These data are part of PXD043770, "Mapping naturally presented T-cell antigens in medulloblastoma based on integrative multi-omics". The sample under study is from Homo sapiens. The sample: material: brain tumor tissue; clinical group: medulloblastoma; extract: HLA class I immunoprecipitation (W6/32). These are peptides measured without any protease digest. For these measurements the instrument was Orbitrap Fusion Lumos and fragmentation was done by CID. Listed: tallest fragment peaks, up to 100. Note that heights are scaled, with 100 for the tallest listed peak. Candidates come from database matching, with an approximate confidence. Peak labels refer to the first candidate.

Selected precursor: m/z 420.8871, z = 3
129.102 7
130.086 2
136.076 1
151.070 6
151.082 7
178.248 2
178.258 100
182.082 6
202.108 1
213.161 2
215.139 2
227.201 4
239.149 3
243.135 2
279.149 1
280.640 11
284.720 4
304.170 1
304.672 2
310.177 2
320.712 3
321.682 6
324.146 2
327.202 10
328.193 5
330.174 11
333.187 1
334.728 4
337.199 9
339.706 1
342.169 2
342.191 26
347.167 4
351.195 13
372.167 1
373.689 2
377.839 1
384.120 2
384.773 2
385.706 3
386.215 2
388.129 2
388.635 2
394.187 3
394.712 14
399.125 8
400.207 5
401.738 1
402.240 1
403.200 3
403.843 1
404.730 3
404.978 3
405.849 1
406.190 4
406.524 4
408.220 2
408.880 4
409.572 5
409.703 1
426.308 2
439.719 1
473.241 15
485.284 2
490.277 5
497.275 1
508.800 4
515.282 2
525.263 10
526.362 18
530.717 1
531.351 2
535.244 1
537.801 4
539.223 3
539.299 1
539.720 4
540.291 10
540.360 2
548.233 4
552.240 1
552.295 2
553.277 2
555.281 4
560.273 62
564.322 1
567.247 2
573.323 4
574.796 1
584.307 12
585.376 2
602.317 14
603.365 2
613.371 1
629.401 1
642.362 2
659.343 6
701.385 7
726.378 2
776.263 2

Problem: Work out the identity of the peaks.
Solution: 136.076 immonium Y | 182.082 y1 | 280.640 y4++ | 310.177 y2 | 330.174 y5++ | 342.191 b7-H2O++ | 351.195 b7++ | 373.689 y6++ | 385.706 b8-H2O++ | 394.712 b8++ | 473.241 y3 | 497.275 b5-H2O | 515.282 b5 | 540.291 b10++ | 560.273 y4 | 584.307 b6-H2O | 602.317 b6 | 659.343 y5 | 701.385 b7

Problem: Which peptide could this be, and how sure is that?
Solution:
1. KIGDTSVSYKY, 0.99